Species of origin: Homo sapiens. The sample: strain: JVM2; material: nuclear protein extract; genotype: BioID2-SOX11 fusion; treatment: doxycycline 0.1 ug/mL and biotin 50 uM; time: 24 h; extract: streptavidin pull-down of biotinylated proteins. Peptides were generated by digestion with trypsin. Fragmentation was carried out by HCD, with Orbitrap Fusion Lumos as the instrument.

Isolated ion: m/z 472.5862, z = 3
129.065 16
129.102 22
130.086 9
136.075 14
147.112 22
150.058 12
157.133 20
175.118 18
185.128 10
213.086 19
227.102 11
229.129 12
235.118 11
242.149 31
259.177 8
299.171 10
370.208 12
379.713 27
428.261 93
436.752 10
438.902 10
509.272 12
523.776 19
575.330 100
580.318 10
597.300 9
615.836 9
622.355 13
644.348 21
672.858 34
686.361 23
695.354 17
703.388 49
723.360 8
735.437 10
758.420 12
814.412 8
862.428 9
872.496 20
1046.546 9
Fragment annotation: 147.112 (y1); 509.272 (y5); 622.355 (y6); 735.437 (y7); 872.496 (y8); 436.752 (y8++); 1046.546 (y9); 523.776 (y9++); 580.318 (y10++); 615.836 (y11++); 644.348 (y12++); 672.858 (y13++); 129.065 (b2); 370.208 (b5); 129.102 (y1-H2O); 130.086 (y1-NH3); 242.149 (GAL internal); 299.171 (GGAL internal); 136.075 (Y immonium)
Suggested sequence: AGGALC[Propionamide]HILGAAYK
Est. probability: 90%
Mods: propionamide on C6 | Formula: C63H102N18O17S | Precursor mass error: -1.6 ppm | Bond coverage: 10 of 13 | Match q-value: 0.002 | Residues whose order the peaks leave open: G10-Y13